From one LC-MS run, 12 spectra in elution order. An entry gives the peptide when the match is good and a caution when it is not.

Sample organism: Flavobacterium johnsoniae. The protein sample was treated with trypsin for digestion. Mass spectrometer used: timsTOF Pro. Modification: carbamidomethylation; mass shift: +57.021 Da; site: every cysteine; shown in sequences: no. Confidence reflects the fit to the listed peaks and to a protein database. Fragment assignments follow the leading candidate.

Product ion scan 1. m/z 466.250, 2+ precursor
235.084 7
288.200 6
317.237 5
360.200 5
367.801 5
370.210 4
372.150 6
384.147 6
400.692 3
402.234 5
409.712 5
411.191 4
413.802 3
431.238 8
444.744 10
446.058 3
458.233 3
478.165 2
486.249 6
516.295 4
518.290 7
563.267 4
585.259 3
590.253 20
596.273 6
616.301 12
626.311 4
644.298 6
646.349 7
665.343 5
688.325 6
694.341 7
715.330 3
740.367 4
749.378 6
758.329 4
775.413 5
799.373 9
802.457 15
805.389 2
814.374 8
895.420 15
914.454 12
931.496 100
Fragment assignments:
288.200: y2 +LR
518.290: y4 +TE
646.349: y5 +Q
802.457: y6 +R
644.298: b5
616.301: a5
931.496: prec
Peptide matches:
  ERQTELR [90%]
PTMs: none

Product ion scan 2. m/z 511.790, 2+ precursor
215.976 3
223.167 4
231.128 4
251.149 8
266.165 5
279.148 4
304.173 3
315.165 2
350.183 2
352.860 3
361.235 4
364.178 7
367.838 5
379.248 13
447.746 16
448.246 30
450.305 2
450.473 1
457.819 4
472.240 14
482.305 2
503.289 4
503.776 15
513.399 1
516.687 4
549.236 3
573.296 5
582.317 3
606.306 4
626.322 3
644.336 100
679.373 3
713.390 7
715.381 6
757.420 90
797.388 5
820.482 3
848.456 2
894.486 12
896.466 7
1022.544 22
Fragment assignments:
573.296: y5
644.336: y6 +A
757.420: y7 +L
894.486: y8 +H
447.746: y8^2
266.165: b2 +KH
379.248: b3 +L
848.456: b8
626.322: y6-H2O
361.235: b3-H2O
251.149: int HL
Peptide matches:
  KHLATPAER [99%]
PTMs: none

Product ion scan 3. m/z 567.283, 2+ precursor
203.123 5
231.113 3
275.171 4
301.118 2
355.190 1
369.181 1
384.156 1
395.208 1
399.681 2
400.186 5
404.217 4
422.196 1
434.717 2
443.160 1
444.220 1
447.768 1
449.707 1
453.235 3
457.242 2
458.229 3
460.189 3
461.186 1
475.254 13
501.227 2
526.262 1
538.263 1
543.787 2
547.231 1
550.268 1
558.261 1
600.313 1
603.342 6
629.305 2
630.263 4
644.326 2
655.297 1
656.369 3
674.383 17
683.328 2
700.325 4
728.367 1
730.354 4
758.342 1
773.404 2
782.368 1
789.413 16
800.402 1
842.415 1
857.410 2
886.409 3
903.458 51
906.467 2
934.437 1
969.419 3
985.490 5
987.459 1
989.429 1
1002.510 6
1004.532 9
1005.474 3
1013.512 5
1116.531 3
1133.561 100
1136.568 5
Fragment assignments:
275.171: y3 +AGK
404.217: y4 +E
475.254: y5 +A
603.342: y6 +K
674.383: y7 +A
789.413: y8 +D
395.208: y8^2
903.458: y9 +N
1002.510: y10 +V
231.113: b2 +MV
460.189: b4 +ND
730.354: b7 +AKA
987.459: b10 +EAG
457.242: y5-H2O
458.229: y5-NH3
656.369: y7-H2O
886.409: y9-NH3
985.490: y10-NH3
443.160: b4-NH3
203.123: a2
1133.561: prec
Peptide matches:
  MVNDAKAEAGK [99%]
PTMs: none

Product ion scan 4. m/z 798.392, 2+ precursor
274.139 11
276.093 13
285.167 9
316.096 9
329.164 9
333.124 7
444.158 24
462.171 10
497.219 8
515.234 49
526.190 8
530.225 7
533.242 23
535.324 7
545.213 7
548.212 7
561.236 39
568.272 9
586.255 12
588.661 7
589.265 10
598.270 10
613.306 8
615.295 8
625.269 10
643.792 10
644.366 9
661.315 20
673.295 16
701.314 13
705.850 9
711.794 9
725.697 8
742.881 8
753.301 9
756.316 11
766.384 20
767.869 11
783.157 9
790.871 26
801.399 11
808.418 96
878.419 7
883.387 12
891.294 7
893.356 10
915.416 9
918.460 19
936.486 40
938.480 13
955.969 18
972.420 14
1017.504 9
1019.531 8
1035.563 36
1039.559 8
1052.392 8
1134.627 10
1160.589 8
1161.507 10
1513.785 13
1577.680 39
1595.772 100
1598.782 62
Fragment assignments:
535.324: y5
808.418: y8 +GTD
936.486: y9 +Q
1035.563: y10 +V
1134.627: y11 +V
462.171: b4
561.236: b5 +V
918.460: y9-H2O
316.096: b3-H2O
444.158: b4-H2O
533.242: a5
333.124: int GM[Oxidation]Q
Peptide matches:
  EGM[Oxidation]QVVQGTDAGFIK [90%]
PTMs: oxidation on M3

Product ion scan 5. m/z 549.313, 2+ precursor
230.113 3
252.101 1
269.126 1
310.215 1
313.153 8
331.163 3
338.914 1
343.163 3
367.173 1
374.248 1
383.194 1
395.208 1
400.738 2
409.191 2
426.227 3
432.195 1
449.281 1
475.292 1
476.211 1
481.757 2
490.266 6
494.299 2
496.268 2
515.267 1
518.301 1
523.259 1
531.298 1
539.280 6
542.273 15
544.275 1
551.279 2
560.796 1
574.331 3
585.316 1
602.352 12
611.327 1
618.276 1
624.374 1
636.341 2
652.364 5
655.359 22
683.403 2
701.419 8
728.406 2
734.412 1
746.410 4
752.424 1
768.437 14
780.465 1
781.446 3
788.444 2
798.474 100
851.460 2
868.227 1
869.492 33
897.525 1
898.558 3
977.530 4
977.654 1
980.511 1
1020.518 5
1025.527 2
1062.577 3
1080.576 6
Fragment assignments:
602.352: y5
701.419: y6 +V
798.474: y7 +P
897.525: y8 +V
449.281: y8^2
496.268: b5
585.316: y5-NH3
683.403: y6-H2O
780.465: y7-H2O
781.446: y7-NH3
310.215: int PVI
343.163: int IDN
539.280: int PVIDN
652.364: int PVIDNL
Peptide matches:
  EAVPVIDNLK [90%]
PTMs: none

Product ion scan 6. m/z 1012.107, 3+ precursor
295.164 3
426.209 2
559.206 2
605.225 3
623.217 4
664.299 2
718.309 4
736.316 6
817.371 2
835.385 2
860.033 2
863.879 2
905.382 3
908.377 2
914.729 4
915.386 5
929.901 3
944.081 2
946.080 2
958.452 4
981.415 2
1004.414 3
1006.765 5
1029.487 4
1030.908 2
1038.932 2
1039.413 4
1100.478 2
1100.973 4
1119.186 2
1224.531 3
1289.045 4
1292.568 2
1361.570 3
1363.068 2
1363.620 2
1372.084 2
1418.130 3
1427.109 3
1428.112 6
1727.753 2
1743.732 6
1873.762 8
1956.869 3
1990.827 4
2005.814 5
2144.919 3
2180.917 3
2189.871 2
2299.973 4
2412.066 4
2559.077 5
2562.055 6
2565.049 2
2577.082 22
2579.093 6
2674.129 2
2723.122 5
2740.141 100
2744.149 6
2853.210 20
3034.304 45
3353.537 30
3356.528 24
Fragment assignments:
295.164: y2 +IY
958.452: y7
1029.487: y8 +A
1100.478: y18^2
2412.066: y20 +IV
736.316: b6
835.385: b7 +V
1743.732: b15
2005.814: b17 +MM
1038.932: b18^2 +A
1224.531: b21^2 +NKE
2577.082: b22 +E
1289.045: b22^2
2740.141: b23 +Y
2853.210: b24 +I
1427.109: b24^2
605.225: b5-H2O
718.309: b6-H2O
817.371: b7-H2O
2559.077: b22-H2O
2723.122: b23-NH3
1361.570: b23-H2O^2
3034.304: prec
Peptide matches:
  EYDNTIVGSKDDYNEMMANKEEYIY [90%]
PTMs: none

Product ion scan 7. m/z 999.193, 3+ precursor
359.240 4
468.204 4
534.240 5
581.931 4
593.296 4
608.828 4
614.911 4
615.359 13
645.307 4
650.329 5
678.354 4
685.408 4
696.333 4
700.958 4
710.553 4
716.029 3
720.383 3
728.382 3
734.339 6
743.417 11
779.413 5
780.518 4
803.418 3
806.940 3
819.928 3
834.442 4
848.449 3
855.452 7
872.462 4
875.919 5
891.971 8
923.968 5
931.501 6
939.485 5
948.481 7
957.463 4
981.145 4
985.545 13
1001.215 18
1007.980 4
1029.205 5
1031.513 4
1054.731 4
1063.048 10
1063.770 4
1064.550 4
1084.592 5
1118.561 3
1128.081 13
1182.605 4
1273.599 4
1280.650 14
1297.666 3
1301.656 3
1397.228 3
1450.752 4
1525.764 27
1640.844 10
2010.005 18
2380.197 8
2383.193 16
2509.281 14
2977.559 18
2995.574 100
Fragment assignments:
359.240: y3 +AIR
615.359: y5 +QQ
743.417: y6 +Q
872.462: y7 +E
985.545: y8 +I
1084.592: y9 +V
1525.764: b14
819.928: b15^2 +I
848.449: b16^2 +G
891.971: b17^2 +S
2509.281: b23
534.240: b10-NH3^2
1280.650: b12-H2O
1118.561: b21-NH3^2
1182.605: b22-NH3^2
2995.574: prec
Peptide matches:
  SGLKPM[Oxidation]DNPQTIQVIGSEVIEQQQAIR [90%]
PTMs: oxidation on M6

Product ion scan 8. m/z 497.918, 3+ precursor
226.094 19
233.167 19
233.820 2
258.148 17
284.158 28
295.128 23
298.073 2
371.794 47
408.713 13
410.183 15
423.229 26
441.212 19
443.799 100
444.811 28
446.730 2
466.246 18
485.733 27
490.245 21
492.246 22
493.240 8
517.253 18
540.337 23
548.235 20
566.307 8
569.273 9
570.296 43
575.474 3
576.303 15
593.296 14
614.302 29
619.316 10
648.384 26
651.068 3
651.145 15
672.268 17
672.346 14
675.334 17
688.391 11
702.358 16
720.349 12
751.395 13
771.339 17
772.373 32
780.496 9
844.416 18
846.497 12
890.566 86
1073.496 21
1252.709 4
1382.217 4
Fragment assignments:
423.229: y3 +FEK
570.296: y4 +F
772.373: y6 +TT
619.316: b5
720.349: b6 +T
258.148: y2-H2O
702.358: b6-H2O
492.246: prec-NH3^3
Peptide matches:
  DLKDFTTTFFEK [90%]
PTMs: none

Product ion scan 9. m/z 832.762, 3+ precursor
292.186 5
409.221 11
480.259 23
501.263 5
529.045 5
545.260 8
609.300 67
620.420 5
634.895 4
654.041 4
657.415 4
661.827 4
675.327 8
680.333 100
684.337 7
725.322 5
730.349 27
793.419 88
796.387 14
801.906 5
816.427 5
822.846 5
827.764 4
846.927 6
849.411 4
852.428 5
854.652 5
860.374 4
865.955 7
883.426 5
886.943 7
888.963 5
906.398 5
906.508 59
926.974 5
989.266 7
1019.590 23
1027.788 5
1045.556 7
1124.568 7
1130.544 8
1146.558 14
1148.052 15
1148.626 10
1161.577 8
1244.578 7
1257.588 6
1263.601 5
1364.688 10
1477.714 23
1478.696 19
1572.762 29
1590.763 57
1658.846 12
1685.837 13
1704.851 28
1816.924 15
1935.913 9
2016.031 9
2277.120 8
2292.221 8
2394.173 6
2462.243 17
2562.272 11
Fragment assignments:
409.221: y3 +AYR
480.259: y4 +A
609.300: y5 +E
680.333: y6 +A
793.419: y7 +L
906.508: y8 +L
1019.590: y9 +L
675.327: b12^2
1477.714: b13 +Q
1590.763: b14 +L
852.428: b15^2 +L
1816.924: b16 +L
1161.577: b21^2
2277.120: y20-NH3
1244.578: b11-H2O
730.349: b13-H2O^2
1572.762: b14-H2O
1685.837: b15-H2O
Peptide matches:
  TTPFLHVSYSESQLLLAEAAYR [90%]
PTMs: none

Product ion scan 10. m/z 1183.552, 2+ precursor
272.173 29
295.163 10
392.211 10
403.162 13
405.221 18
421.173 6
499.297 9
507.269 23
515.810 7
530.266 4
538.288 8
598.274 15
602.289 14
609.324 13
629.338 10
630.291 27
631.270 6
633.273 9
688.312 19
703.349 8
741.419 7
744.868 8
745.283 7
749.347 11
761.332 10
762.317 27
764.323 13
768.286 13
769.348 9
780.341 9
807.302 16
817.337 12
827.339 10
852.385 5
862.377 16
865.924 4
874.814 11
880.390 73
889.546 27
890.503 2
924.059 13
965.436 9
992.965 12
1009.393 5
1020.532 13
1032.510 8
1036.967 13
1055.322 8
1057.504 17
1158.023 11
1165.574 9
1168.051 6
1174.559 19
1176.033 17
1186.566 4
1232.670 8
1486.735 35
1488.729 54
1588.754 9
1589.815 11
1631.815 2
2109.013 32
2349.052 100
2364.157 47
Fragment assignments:
272.173: y2 +PR
499.297: y4 +NL
741.419: y6 +LE
1486.735: y12
2109.013: y17
421.173: b3 +EQY
880.390: b7
403.162: b3-H2O
630.291: b5-H2O
631.270: b5-NH3
761.332: b6-H2O
762.317: b6-NH3
862.377: b7-H2O
1174.559: prec-H2O^2
Peptide matches:
  EQYLNMTPNEEEFLENLPR [90%]
PTMs: none

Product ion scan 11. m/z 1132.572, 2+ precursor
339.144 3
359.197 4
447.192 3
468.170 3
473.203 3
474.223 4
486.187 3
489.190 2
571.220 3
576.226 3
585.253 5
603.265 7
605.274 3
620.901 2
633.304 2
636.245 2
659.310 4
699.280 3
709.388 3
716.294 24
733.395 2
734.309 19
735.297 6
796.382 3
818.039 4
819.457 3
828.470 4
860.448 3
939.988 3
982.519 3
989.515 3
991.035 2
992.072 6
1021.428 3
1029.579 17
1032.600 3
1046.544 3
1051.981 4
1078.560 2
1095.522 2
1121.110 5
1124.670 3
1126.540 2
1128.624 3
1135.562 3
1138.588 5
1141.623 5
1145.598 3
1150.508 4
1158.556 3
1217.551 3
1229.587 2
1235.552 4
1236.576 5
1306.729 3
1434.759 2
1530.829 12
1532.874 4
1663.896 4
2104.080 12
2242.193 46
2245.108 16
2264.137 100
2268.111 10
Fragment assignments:
819.457: y7
1029.579: y9 +PI
1530.829: y13
474.223: b5
603.265: b6 +E
734.309: b7 +M
1235.552: b11
1124.670: y10-H2O
585.253: b6-H2O
716.294: b7-H2O
1217.551: b11-H2O
2264.137: prec
447.192: int VSEM
Peptide matches:
  GTEVSEMPQYIPISLTEIEK [90%]
PTMs: none

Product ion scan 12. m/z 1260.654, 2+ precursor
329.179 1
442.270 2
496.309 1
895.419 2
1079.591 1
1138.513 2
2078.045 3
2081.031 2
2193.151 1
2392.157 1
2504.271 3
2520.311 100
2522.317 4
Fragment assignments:
895.419: y7
329.179: b3 +ISQ
442.270: b4 +I
1079.591: b10
2520.311: prec
Peptide matches:
  ISQIPVVDINGFVGSVDETDLFR [60%]